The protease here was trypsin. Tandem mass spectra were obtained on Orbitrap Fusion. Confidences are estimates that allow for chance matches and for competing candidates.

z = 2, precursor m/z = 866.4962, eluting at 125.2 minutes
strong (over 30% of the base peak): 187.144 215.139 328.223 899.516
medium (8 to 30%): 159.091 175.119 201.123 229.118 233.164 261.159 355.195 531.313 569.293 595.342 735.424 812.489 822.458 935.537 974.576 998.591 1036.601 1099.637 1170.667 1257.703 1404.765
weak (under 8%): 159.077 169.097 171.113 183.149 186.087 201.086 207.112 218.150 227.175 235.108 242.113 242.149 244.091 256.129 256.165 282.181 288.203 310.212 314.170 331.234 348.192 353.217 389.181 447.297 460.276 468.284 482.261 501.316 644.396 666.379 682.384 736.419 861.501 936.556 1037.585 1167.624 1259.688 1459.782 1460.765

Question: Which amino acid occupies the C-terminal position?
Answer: The residue is lysine (K).

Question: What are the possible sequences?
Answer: TLLFSATVSPAIAELAK [firm, 99%]

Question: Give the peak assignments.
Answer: b2 (215.139); a2 (187.144); y9 (899.516); b3 (328.223); y8 (812.489); y13 (1257.703); y11 (1099.637); y2-NH3 (201.123); y10 (998.591); y5 (531.313); y12 (1170.667); y14 (1404.765); int(LF-CO) (233.164); int(VSPA) (355.195); int(LF) (261.159); int(PAIAEL) (595.342); int(FS) (235.108); y4 (460.276); int(PAIA) (353.217); y3 (331.234); y2 (218.150); int(PAIAE) (482.261); int(PA) (169.097); y6 (644.396); int(PAI) (282.181); int(AE) (201.086); int(IAE) (314.170); int(FS-CO) (207.112); b3-H2O (310.212); int(LFS) (348.192); int(AIA) (256.165); int(SPA) (256.129); int(LL) (227.175); int(SA) (159.077)
Further peaks fit a co-eluting peptide: AVALGAQHILLGDAEIVAAGGQENMTLSPHAAALR, 4+, precursor 867.21. Ions: b2 (171.113); y1 (175.119); b3 (242.149); y2 (288.203); y5 (501.316); y7 (735.424); y8 (822.458); y9 (935.537); b10 (974.576); y11 (1167.624); b15 (1459.782)